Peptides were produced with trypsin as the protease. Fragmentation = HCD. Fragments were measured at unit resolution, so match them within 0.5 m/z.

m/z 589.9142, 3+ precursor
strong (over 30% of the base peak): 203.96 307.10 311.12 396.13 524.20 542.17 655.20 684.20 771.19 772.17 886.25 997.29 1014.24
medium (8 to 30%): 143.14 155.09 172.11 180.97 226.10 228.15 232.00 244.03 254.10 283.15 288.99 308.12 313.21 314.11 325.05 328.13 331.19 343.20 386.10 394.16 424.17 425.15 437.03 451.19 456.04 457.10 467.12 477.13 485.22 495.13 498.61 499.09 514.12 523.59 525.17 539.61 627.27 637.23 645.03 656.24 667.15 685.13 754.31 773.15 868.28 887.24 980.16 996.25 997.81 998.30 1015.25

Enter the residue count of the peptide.
16 amino acid residues.

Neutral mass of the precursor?
1766.721 Da, i.e. (m/z − 1.00728) × 3.

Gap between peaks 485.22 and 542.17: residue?
The interval measures 56.95 and matches glycine (G), residue mass 57.02.

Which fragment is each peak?
y2 +C[+57.0215]K (307.10), y3 +C[+57.0215] (467.12), y4 +G (524.20), y5 +C[+57.0215] (684.20), y6 +S (771.19), y7 +D (886.25), y8 +Q (1014.24), b2 +C[+57.0215]A (232.00), b4 +PG (386.10), b5 +V (485.22), b6 +G (542.17), b7 +L (655.20), b8 +V (754.31), y5-NH3 (667.15), b3-H2O (311.12), b7-H2O (637.23), a2 (203.96), a7 (627.27), b10 or y8-NH3 (997.29), y4 iso1 (525.17), b7 iso1 (656.24), y5 iso1 (685.13), y6 iso1 (772.17), y7 iso1 (887.24), y8 iso1 (1015.25)

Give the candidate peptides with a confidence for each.
C[+57.0215]APGVGLVQDSC[+57.0215]GC[+57.0215]C[+57.0215]K
Match confidence: firm

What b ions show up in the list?
b2, b4, b5, b6, b7 and b8.

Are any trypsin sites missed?
No missed cleavages.

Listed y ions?
y2, y3, y4, y5, y6, y7 and y8.

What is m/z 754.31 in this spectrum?
m/z 754.31 is identified as b8, representing the first 8 residues (CAPGVGLV), charge 1+.